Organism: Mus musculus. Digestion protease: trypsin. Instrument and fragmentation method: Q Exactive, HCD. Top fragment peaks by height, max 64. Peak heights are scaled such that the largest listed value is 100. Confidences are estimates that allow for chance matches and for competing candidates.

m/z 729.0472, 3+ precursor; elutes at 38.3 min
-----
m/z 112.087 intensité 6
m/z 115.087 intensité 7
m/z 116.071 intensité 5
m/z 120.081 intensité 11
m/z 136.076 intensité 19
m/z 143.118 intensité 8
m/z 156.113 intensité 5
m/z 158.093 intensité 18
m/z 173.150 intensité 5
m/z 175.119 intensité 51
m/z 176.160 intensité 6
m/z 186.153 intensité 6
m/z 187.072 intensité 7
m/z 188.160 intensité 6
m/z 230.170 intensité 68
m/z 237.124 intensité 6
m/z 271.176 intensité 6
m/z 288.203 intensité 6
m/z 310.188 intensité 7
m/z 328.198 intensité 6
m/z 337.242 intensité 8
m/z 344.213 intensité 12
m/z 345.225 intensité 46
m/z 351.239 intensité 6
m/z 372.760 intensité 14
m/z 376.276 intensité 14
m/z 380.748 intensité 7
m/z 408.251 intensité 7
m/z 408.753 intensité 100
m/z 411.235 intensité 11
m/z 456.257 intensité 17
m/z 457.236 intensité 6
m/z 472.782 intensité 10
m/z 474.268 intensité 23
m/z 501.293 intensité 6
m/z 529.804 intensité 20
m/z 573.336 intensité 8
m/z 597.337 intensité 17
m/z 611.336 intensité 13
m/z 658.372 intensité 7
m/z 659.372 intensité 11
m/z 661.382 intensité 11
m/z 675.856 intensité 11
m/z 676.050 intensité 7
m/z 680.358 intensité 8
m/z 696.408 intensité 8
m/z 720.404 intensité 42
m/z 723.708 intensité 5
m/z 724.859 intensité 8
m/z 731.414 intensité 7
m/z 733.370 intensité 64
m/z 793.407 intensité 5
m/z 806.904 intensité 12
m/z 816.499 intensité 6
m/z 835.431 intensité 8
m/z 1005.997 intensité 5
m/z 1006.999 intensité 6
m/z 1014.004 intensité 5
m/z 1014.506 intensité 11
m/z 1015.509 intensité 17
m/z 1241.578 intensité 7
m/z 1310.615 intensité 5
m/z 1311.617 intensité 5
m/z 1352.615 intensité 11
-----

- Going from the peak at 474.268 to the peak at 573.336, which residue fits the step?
  Measured gap 99.068 versus residue mass 99.068: a match to valine (V).

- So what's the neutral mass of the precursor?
  2184.120 Da. Working: subtract the proton mass 1.00728 from the m/z, then multiply by 3.

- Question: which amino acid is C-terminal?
  Residue: arginine (R).

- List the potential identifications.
  (+229.16)-NK(+229.16)DQGGYEDFVEGLR (confidence 0.99)

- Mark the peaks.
    112.087 immonium R-NH3
  120.081 immonium F
  136.076 immonium Y
  158.093 y1-NH3
  175.119 y1
  187.072 int. EG
  230.170 whole tag
  271.176 y2-NH3
  288.203 y2
  328.198 y3-NH3
  344.213 b1
  345.225 y3
  351.239 b2²⁺
  408.753 b3²⁺
  456.257 y4-H2O
  457.236 y4-NH3
  472.782 b4²⁺
  474.268 y4
  501.293 b5²⁺
  529.804 b6²⁺
  573.336 y5
  611.336 b7²⁺
  658.372 int. K(+229.16)DQG
  675.856 b8²⁺
  720.404 y6
  724.859 b9-NH3²⁺
  733.370 b9²⁺
  806.904 b10²⁺
  816.499 b3
  835.431 y7
  1241.578 y11
  1352.615 y12-NH3

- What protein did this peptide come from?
  Myosin light chain 1/3, skeletal muscle isoform (Myl1, P05977), residues 117 to 131.

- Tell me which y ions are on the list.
  y1, y2, y3, y4, y5, y6, y7 and y11.

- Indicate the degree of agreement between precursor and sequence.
  That is an error of -0.9 ppm, since the calculated m/z is 729.0478.